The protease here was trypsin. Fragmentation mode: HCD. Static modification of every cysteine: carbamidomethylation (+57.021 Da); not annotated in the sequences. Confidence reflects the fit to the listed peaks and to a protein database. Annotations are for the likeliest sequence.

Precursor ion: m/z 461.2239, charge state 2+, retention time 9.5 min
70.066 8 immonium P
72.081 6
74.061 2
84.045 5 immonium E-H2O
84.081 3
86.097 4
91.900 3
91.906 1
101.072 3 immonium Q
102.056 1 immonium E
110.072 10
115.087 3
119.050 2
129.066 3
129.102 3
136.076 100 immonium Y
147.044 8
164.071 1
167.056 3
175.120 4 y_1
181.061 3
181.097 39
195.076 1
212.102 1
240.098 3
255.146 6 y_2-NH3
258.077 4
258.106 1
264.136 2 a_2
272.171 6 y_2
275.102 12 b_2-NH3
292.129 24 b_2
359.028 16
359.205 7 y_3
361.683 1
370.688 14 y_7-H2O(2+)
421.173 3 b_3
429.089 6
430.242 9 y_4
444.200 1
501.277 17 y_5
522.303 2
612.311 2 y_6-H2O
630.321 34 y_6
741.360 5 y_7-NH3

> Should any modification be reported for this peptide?
The answer is no.

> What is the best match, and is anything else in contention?
YQEAASPR [0.99]

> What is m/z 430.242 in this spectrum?
mz=430.242; ion=y_4; description=the last 4 residues (ASPR), charge 1+

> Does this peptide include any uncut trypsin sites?
None were missed.

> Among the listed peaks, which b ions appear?
b2 and b3.

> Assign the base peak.
The m/z 136.076 peak is immonium Y, meaning the immonium ion of tyrosine.